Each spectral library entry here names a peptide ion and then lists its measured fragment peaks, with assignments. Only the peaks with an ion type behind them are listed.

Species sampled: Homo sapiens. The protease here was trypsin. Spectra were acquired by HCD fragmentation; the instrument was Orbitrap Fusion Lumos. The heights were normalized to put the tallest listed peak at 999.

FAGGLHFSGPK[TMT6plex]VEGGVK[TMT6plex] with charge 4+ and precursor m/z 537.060
1. 110.071 ... 225 [imm H]
2. 120.081 ... 999 [imm F]
3. 191.118 ... 244 [a2]
4. 219.113 ... 74 [b2]
5. 230.171 ... 253 [tag ion]
6. 285.135 ... 60 [internal HF]
7. 365.195 ... 111 [internal GGLH]
8. 376.277 ... 356 [y1]
9. 475.345 ... 46 [y2]
10. 532.368 ... 58 [y3]
11. 555.306 ... 52 [a6]
12. 567.337 ... 121 [y12+++]
13. 583.300 ... 71 [b6]
14. 589.388 ... 237 [y4]
15. 636.409 ... 123 [y8++]
16. 643.045 ... 94 [y15+++]
17. 643.380 ... 149 [y15+++ M+1]
18. 664.917 ... 215 [y9++]
19. 666.726 ... 141 [y16+++]
20. 705.394 ... 45 [b12-H2O++]
21. 708.437 ... 485 [y10++]
22. 718.433 ... 149 [y5]
23. 781.971 ... 404 [y11++]
24. 817.504 ... 63 [y6]
25. 850.500 ... 62 [y12++]
Est. probability: 99%

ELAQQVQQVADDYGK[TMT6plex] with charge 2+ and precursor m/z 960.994
1. 200.102 ... 326 [internal AQ]
2. 215.139 ... 248 [a2]
3. 228.133 ... 102 [internal QV]
4. 230.170 ... 260 [tag ion]
5. 243.133 ... 177 [b2]
6. 257.125 ... 297 [internal QQ]
7. 296.160 ... 119 [b3-H2O]
8. 313.187 ... 131 [internal LAQ]
9. 328.161 ... 191 [internal AQQ]
10. 356.192 ... 132 [internal QQV]
11. 376.276 ... 232 [y1]
12. 424.220 ... 204 [b4-H2O]
13. 433.297 ... 427 [y2]
14. 441.246 ... 110 [internal LAQQ]
15. 442.231 ... 108 [b4]
16. 552.278 ... 155 [b5-H2O]
17. 570.288 ... 112 [b5]
18. 596.361 ... 792 [y3]
19. 651.344 ... 91 [b6-H2O]
20. 711.387 ... 449 [y4]
21. 826.415 ... 387 [y5]
22. 897.451 ... 999 [y6]
23. 996.518 ... 485 [y7]
24. 1106.565 ... 86 [y8-H2O]
25. 1107.553 ... 159 [y8-NH3]
26. 1124.569 ... 184 [y8]
27. 1125.580 ... 186 [y8 M+1]
28. 1235.609 ... 272 [y9-NH3]
29. 1252.631 ... 214 [y9]
Est. probability: 99%